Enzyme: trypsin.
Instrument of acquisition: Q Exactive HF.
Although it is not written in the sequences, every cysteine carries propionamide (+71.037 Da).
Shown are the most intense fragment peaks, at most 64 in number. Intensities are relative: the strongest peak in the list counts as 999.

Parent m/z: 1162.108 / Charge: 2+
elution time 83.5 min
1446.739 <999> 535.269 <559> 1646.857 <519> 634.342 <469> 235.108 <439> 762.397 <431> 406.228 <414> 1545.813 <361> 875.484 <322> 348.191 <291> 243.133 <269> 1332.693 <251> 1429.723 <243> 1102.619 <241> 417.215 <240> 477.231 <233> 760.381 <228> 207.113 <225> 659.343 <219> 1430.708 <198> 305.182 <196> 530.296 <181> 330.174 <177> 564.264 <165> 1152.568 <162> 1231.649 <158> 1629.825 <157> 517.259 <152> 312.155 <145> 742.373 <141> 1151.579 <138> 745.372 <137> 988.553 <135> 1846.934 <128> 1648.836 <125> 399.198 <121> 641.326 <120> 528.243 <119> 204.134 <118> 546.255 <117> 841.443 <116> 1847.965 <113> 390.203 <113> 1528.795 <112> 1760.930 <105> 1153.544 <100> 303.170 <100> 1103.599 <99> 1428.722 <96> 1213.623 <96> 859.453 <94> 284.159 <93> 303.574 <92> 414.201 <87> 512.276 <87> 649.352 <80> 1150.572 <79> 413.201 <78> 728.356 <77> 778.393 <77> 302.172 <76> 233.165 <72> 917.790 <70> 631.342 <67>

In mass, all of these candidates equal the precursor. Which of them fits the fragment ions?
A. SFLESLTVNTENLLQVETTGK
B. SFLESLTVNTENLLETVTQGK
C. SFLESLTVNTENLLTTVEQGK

Option A, SFLESLTVNTENLLQVETTGK. Matching b and y ions: 19 for A, 15 for B and 15 for C.

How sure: confident, 99%
Identified fragments: 1446.739 is y13+; 535.269 is y5+; 1646.857 is y15+; 634.342 is y6+; 235.108 is b2+; 762.397 is y7+; 406.228 is y4+; 1545.813 is y14+; 875.484 is y8+; 348.191 is b3+; 243.133 is LE internal; 1332.693 is y12+; 1429.723 is y13-NH3+; 1102.619 is y10+; 477.231 is b4+; 760.381 is b7-H2O+; 207.113 is a2+; 659.343 is b6-H2O+; 1430.708 is b13-H2O+; 305.182 is y3+; 564.264 is b5+; 1231.649 is y11+; 1629.825 is y15-NH3+; 517.259 is y5-H2O+; 745.372 is y7-NH3+; 988.553 is y9+; 204.134 is y2+; 546.255 is b5-H2O+; 390.203 is FLE internal; 1528.795 is y14-NH3+; 1428.722 is y13-H2O+; 1213.623 is y11-H2O+; 859.453 is b8-H2O+; 284.159 is SLT-H2O internal; 778.393 is b7+; 302.172 is SLT internal